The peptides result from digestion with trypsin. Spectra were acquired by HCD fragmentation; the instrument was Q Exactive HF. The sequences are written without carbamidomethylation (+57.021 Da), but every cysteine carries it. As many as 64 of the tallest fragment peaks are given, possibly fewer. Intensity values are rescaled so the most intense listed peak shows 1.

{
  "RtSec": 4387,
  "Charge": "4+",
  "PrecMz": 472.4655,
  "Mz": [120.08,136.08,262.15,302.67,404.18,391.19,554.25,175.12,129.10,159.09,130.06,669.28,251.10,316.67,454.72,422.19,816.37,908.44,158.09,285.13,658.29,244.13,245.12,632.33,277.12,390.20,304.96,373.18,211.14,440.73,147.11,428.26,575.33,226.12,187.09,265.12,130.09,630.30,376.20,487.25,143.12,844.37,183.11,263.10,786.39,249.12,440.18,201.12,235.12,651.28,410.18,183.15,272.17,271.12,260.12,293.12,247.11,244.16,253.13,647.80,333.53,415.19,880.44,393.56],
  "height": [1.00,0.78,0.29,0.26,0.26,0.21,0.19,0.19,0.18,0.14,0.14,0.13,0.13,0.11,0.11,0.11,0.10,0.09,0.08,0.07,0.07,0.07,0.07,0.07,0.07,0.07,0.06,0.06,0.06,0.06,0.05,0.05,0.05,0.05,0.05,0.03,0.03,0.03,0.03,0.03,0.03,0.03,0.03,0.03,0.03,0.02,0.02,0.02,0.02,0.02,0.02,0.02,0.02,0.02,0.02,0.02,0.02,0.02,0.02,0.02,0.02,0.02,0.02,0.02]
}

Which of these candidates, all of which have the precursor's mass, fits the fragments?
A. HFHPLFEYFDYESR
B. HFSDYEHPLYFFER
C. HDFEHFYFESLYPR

A, that is, HFHPLFEYFDYESR.

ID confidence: 0.99
Fragment assignments: imm F at 120.08, imm Y at 136.08, y1-NH3 at 158.09, y1 at 175.12, internal PL-CO at 183.15, internal PL at 211.14, internal HP at 235.12, y2-NH3 at 245.12, internal FE-CO at 249.12, b4 2+ at 260.12, y2 at 262.15, internal FD at 263.10, internal FE at 277.12, b2 at 285.13, b5 2+ at 316.67, y3-H2O at 373.18, b6 2+ at 390.20, y3 at 391.19, b3-H2O at 404.18, b3 at 422.19, b7 2+ at 454.72, y4 at 554.25, b5 at 632.33, b10-H2O 2+ at 658.29, y5 at 669.28, a7 at 880.44, b7 at 908.44